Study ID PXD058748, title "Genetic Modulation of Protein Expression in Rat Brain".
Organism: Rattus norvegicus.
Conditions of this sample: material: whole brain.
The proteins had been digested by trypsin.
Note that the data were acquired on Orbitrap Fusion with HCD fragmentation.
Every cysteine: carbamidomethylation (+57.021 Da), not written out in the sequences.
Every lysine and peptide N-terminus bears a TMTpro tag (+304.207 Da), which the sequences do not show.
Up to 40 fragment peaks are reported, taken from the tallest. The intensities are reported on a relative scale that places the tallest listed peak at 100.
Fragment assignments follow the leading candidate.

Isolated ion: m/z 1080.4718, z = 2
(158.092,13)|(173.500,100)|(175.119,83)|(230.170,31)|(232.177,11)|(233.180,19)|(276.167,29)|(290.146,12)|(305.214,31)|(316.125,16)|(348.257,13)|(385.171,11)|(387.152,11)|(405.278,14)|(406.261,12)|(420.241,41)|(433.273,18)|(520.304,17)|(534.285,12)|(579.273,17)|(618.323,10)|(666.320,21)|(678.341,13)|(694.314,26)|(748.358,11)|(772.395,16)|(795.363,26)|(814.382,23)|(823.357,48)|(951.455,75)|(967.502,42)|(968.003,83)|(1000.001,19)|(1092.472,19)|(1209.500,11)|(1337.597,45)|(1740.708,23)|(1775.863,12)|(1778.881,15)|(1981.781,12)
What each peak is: y1 +R at 175.119 | y2 +T at 276.167 | y5 +SSE at 579.273 | y6 +V at 678.341 | y8 +CL at 951.455 | y12 at 1337.597 | y15 +NCE at 1740.708 | b1 +D at 420.241 | b2 +N at 534.285 | b3 +C at 694.314 | b4 +E at 823.357 | b8 at 1209.500 | y1-NH3 at 158.092 | a3 at 666.320 | a4 at 795.363 | int(PSSD) at 387.152 | intact tag at 305.214
Leading candidate: DNCEPSSDCLVSSETR, 90%
Calculated monoisotopic mass: 2158.9432 Da
Share of listed intensity explained: 49%
Bond coverage: 9 of 15
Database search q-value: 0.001
Source protein: Zinc finger FYVE domain-containing protein (Zfyve9, A6JYW0)
Precursor neutral mass: 2158.929 Da